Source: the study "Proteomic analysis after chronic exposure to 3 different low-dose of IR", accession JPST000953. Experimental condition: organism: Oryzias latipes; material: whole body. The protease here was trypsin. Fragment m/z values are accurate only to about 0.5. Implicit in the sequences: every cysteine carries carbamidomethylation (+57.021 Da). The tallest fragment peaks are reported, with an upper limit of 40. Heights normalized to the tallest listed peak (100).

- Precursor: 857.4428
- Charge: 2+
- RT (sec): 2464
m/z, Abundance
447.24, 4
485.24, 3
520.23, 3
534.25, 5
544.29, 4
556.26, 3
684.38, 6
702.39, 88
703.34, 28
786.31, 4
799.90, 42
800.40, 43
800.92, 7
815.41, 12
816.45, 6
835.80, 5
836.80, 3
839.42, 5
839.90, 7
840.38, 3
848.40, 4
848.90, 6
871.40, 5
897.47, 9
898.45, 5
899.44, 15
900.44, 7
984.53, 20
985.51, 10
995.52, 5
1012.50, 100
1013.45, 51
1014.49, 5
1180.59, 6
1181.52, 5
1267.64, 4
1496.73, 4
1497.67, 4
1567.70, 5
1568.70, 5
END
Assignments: 447.24 (y5); 534.25 (y6); 702.39 (y8); 815.41 (y9); 800.40 (y17++); 544.29 (b6); 786.31 (b8); 899.44 (b9); 1012.50 (b10); 1180.59 (b12); 1267.64 (b13); 1496.73 (b16); 1567.70 (b17); 995.52 (b10-NH3); 871.40 (a9); 984.53 (a10); 848.40 (precursor-H2O++); 703.34 (y8 M+1); 816.45 (y9 M+1); 900.44 (b9 M+1); 1013.45 (b10 M+1); 1181.52 (b12 M+1); 1497.67 (b16 M+1); 1568.70 (b17 M+1)
Shortlist:
1. DGRGASQNIIPASTGAAK (confidence 99%)
Modifications: none
Molecular formula: C70H120N24O26
Precursor error: -5.5 ppm
Explained intensity: 78%
Stretches of unproven order: G2-S6, Q7-N8, P11-A12, T14-A16